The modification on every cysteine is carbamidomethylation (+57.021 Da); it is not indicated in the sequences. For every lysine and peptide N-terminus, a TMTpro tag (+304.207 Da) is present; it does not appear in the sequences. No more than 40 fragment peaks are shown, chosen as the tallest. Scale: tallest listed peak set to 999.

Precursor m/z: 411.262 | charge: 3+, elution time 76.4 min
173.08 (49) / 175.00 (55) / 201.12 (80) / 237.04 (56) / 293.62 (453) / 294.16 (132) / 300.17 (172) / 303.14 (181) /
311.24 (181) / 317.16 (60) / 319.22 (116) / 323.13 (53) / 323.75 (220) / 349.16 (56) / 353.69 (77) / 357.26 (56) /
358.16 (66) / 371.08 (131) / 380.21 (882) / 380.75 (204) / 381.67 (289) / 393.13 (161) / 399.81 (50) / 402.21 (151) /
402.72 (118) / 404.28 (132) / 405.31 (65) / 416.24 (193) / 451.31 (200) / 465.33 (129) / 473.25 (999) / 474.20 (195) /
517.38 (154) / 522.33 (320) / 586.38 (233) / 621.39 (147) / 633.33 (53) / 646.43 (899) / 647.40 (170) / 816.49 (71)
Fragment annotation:
ion	m/z
y1	175.00
y2	303.14
y3	416.24
y4	473.25
y4++	237.04
y5	586.38
y5++	293.62
y6++	358.16
b1	404.28
b2	517.38
b3	646.43
b3++	323.75
b4++	380.21
b5	816.49
b6++	465.33
y6-H2O++	349.16
b5-H2O++	399.81
y4 iso1	474.20
b3 iso1	647.40
Leading candidate: VLELGLQR, 99%
Mods: only the fixed ones
Formula: C49[13C]7H99N13[15N]2O15
Theoretical neutral mass: 1230.7621 Da
Share of listed intensity explained: 65%
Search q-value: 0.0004
Order not shown by the fragments: none

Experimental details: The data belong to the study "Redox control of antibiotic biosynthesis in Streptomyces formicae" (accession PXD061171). The sample comes from Streptomyces formicae. Sample details: material: whole-cell biomass; medium: SFM agar; time: 5 days growth. The proteins were cleaved with trypsin. For these measurements the instrument was Orbitrap Eclipse and fragmentation was done by CID. Fragment tolerance: 0.5 m/z.